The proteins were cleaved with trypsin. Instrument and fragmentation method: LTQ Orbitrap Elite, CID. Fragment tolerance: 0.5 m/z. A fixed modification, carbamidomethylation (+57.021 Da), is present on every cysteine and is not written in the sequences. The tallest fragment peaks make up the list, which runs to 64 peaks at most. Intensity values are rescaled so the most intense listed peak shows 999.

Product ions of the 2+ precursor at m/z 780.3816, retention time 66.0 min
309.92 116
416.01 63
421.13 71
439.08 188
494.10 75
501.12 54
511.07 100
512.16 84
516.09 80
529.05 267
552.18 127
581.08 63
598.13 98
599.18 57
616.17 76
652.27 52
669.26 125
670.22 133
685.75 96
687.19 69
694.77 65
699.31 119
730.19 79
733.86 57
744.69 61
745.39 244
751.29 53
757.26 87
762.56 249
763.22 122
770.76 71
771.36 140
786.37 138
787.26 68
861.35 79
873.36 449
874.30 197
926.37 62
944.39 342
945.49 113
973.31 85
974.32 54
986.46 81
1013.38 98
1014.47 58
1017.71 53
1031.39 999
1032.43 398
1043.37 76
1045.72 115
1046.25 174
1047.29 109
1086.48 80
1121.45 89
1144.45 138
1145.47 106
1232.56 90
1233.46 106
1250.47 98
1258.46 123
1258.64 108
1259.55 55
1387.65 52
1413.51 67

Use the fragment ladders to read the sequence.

The precursor ion at m/z 780.3816 carries charge 2+, so its neutral mass is 1558.749 Da.

For the y series, read from the C-terminus and start from water plus a proton (19.018):
y2 309.92: +290.90 = perhaps C(+57.02) + M, or K/Q + Y (order unknown)
y3 439.08: +129.16 = E
y4 552.18: +113.10 = L/I
y5 699.31: +147.13 = F
y6 786.37: +87.06 = S
y7 873.36: +86.99 = S
y8 944.39: +71.03 = A
y9 1031.39: +87.00 = S
y10 1144.45: +113.06 = L/I
y11 1258.46: +114.01 = N
y12 1387.65: +129.19 = E
Step from the last y ion to MH+: 172.11 = perhaps A + T, or D + G (order unknown)

Beginning at a proton (1.007), read the b ions from the N-terminus:
b? 416.01: +415.00 = a gap that this step does not resolve
b? 529.05: +113.04 = L/I
b? 616.17: +87.12 = S
b? 687.19: +71.02 = A
b? 861.35: +174.16 = possibly S + S
b? 1121.45: +260.10 = perhaps E + M, or F + L/I, or L/I + M(+15.99), or P + Y (order unknown)
b? 1250.47: +129.02 = E
b? 1413.51: +163.04 = Y
From the last b ion to the whole peptide (MH+ - H2O): 128.24 = K/Q

Sequence with mass gaps: <gap 172.11>ENLSASSFLEY(K/Q). I and L are not distinguished.

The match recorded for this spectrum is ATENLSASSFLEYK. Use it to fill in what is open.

172.11 Da is AT, whose residues add up to 172.085.
The whole peptide comes to 1558.752 Da, against 1558.749 measured.

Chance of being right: 0.99
Fragment assignments: y2+ = 309.92 | y3+ = 439.08 | y4+ = 552.18 | y5+ = 699.31 | y6+ = 786.37 | y7+ = 873.36 | y8+ = 944.39 | y9+ = 1031.39 | y9++ = 516.09 | y10+ = 1144.45 | y11+ = 1258.46 | y12+ = 1387.65 | y13++ = 744.69 | b4+ = 416.01 | b5+ = 529.05 | b6+ = 616.17 | b7+ = 687.19 | b9+ = 861.35 | b11+ = 1121.45 | b12+ = 1250.47 | b13+ = 1413.51 | y3-H2O+ = 421.13 | y8-H2O+ = 926.37 | y9-H2O+ = 1013.38 | b5-H2O+ = 511.07 | b6-H2O+ = 598.13 | b7-H2O+ = 669.26 | b7-NH3+ = 670.22 | b8-NH3+ = 757.26 | b12-H2O+ = 1232.56 | b12-NH3+ = 1233.46 | a5+ = 501.12 | precursor-H2O++ = 771.36 | y6+ M+1 = 787.26 | y7+ M+1 = 874.30 | y8+ M+1 = 945.49 | y9+ M+1 = 1032.43 | y10+ M+1 = 1145.47